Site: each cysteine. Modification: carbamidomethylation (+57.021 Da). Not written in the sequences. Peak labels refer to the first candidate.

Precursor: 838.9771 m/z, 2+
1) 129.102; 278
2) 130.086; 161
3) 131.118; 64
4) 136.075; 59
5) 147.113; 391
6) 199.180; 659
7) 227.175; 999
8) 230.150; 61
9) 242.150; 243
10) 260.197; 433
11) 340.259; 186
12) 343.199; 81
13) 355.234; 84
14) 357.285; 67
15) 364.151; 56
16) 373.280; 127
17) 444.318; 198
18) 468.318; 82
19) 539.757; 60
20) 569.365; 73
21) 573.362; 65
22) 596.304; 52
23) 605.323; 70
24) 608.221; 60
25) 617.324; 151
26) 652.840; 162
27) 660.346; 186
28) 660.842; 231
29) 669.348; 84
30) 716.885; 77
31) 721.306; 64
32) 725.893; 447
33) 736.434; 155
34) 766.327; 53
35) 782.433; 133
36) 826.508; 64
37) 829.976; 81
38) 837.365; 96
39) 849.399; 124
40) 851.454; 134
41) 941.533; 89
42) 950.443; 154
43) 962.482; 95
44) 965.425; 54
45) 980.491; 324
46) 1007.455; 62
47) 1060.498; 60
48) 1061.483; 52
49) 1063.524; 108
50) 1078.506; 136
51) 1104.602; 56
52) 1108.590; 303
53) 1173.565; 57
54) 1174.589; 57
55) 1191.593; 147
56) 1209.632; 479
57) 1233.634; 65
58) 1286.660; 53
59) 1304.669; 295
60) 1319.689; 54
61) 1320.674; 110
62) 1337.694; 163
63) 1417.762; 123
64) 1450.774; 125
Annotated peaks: 147.113 [y1], 260.197 [y2], 373.280 [y3], 444.318 [y4], 573.362 [y5], 736.434 [y6], 851.454 [y7], 980.491 [y8], 1108.590 [y9], 1209.632 [y10], 605.323 [y10^2], 1337.694 [y11], 669.348 [y11^2], 1450.774 [y12], 725.893 [y12^2], 782.433 [y13^2], 227.175 [b2], 340.259 [b3], 468.318 [b4], 569.365 [b5], 826.508 [b7], 941.533 [b8], 1104.602 [b9], 1233.634 [b10], 617.324 [b10^2], 1304.669 [b11], 652.840 [b11^2], 1417.762 [b12], 129.102 [y1-H2O], 130.086 [y1-NH3], 962.482 [y8-H2O], 1319.689 [y11-H2O], 1320.674 [y11-NH3], 660.346 [y11-H2O^2], 660.842 [y11-NH3^2], 716.885 [y12-H2O^2], 1286.660 [b11-H2O], 199.180 [a2], 829.976 [precursor-H2O^2], 230.150 [internal-TK], 242.150 [internal-LQ], 343.199 [internal-LQT], 355.234 [internal-LLQ], 364.151 [internal-YEA], 136.075 [Imm-Y]
Possible peptides: {"LLLQTKEDYEALIK": 0.99}
Molecular formula: C77H129N17O24 | Monoisotopic mass: 1675.9396 Da | Residues the ladder does not order: none

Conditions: Peptide fragmentation: HCD. No biological sample was used; the peptides were synthesised.